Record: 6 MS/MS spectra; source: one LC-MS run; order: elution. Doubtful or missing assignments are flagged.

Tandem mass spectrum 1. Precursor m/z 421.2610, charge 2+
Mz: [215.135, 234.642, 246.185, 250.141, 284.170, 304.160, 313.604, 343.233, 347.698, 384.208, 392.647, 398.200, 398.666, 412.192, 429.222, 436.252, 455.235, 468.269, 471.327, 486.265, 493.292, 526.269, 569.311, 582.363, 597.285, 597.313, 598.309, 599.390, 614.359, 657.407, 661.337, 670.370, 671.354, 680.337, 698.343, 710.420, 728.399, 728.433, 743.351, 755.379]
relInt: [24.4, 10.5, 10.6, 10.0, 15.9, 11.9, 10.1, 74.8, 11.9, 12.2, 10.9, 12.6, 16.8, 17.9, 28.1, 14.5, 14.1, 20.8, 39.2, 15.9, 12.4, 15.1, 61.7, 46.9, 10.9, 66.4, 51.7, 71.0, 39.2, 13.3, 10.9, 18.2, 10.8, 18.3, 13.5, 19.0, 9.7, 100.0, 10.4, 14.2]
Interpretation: LEQKPVK [highly likely]
Chemical formula: C38H68N10O11
Matched intensity: 39%
Fragment ions: 215.135 = a2, 246.185 = y2, 343.233 = y3, 471.327 = y4, 582.363 = y5-NH3, 599.390 = y5, 710.420 = y6-H2O, 728.433 = y6

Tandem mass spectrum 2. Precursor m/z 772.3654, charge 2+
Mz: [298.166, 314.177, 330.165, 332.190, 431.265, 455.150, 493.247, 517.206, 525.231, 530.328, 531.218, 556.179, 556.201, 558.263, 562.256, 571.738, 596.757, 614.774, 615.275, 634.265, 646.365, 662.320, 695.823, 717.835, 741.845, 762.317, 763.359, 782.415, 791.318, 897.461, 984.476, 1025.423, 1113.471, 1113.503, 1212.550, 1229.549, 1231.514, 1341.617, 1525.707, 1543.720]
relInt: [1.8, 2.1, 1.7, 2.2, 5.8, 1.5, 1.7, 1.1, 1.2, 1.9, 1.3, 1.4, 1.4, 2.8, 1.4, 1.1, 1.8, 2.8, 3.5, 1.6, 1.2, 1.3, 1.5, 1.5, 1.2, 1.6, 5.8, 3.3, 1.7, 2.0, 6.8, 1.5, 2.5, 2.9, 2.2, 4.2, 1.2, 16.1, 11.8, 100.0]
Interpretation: no reliable match

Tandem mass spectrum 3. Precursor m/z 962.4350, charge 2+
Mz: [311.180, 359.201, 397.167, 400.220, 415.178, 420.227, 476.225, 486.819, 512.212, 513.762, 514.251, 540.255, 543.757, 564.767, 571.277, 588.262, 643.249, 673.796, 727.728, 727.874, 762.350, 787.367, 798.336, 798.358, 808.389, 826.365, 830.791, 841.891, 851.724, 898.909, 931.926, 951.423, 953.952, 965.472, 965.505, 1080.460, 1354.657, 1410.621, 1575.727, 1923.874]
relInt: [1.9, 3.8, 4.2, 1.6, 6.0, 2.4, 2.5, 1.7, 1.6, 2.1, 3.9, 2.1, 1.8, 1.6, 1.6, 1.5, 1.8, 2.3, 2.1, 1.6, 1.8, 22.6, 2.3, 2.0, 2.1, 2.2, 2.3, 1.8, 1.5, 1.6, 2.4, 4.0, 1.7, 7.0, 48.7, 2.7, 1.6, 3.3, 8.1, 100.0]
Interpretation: unassigned

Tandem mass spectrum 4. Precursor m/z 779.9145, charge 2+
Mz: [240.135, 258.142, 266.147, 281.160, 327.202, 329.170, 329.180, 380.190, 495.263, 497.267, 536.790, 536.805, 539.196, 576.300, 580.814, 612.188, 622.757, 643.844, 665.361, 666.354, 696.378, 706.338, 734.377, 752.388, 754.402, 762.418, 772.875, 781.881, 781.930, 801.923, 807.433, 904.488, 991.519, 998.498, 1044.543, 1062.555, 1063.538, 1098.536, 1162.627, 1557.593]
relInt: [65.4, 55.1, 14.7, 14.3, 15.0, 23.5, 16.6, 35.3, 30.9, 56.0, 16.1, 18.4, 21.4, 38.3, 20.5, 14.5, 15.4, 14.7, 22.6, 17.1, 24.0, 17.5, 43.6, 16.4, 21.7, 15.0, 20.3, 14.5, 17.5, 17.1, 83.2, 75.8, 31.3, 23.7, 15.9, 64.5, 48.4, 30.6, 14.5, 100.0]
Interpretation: unidentified

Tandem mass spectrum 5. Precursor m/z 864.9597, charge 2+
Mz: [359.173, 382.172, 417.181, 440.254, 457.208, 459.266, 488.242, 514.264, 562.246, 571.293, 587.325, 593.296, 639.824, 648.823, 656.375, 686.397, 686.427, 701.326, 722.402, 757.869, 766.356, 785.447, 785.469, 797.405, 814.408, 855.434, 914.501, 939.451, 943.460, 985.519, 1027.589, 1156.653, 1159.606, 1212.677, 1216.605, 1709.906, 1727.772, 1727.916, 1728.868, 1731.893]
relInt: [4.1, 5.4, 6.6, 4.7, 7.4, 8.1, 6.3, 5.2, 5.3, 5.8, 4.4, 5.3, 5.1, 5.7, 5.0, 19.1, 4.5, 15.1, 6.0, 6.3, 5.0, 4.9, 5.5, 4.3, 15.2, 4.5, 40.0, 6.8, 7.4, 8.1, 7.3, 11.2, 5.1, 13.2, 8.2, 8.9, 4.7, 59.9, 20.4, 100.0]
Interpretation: no peptide assigned
Seems to contain ions of: MLGDVGQIEVVQANVR [z=2] - 417.181 = b4, 459.266 = y4, 587.325 = y5, 686.397 = y6, 701.326 = b7, 814.408 = b8, 914.501 = y8, 943.460 = b9, 1027.589 = y9, 1212.677 = y11

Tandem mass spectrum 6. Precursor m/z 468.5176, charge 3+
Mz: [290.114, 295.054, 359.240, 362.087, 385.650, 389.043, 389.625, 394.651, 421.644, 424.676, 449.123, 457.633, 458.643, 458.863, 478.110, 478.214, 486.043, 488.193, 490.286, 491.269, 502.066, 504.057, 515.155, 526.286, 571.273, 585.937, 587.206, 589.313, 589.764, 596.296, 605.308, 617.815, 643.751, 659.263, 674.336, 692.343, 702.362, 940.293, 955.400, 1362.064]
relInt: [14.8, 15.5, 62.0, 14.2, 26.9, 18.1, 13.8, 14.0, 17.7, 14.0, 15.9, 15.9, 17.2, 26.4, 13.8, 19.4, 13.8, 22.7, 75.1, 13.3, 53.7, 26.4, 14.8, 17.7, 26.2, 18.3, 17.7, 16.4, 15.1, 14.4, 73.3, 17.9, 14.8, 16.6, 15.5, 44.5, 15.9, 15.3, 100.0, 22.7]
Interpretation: no confident match

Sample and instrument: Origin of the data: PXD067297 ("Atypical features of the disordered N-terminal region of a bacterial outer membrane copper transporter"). This one is from Caulobacter vibrioides NA1000. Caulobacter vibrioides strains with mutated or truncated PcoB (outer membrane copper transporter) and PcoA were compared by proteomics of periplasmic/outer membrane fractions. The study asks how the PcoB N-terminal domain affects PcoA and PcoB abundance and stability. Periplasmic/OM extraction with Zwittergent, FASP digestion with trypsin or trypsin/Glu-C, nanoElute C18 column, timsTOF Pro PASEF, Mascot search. Recorded for this sample: strain: NA1000; medium: PYE. Protein cleavage by trypsin. The experiment used timsTOF Pro as its mass spectrometer.